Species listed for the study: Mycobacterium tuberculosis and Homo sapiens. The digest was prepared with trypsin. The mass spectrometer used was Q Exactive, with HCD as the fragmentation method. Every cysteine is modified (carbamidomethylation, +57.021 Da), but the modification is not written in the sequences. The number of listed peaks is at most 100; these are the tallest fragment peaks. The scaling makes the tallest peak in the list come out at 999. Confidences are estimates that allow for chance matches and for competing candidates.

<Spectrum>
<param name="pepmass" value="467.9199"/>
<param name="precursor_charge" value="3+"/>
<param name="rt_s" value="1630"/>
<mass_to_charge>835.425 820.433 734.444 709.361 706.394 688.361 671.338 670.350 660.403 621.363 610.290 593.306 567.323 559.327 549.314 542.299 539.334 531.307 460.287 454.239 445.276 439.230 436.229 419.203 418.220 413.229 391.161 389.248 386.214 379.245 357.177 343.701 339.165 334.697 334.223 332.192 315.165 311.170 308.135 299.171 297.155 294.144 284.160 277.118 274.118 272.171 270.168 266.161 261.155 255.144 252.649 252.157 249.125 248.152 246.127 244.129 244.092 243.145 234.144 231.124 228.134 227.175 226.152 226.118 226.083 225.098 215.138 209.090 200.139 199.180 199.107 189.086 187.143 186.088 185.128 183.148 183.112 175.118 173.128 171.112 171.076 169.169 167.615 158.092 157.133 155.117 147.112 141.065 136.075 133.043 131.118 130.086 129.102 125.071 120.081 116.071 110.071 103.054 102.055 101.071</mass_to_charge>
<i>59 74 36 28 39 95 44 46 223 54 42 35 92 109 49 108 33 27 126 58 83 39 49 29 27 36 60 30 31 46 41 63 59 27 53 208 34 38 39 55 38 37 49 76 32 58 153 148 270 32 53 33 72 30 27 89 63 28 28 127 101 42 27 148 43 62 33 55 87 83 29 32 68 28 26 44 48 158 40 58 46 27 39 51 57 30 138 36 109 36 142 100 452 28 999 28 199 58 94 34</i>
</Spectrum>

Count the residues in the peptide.
Peptide length = 12 residues.

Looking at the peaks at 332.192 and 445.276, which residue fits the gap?
The gap is 113.084, which matches leucine or isoleucine (L/I), residue mass 113.084.

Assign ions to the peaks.
- y1, 147.11
- y2, 261.16
- y3, 332.19
- y4, 445.28
- y6, 688.36
- y7, 835.43
- y7^2, 418.22
- b2, 266.16
- b4, 454.24
- b5, 567.32
- y1-18, 129.10
- y1-17, 130.09
- y2-18, 243.15
- y2-17, 244.13
- y3-17, 315.17
- y6-18, 670.35
- y6-17, 671.34
- b2-18, 248.15
- b2-17^2, 125.07
- b4-18, 436.23
- b5-18, 549.31
- int NLA, 299.17
- int ENL-18, 339.17
- int ENL, 357.18
- int FEN, 391.16
- int HSTI, 439.23
- immonium E, 102.06
- immonium H, 110.07
- immonium F, 120.08

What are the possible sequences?
KHSTIFENLANK (prob. 99%)

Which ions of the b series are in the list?
b2, b4 and b5.

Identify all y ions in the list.
y1, y2, y3, y4, y6 and y7.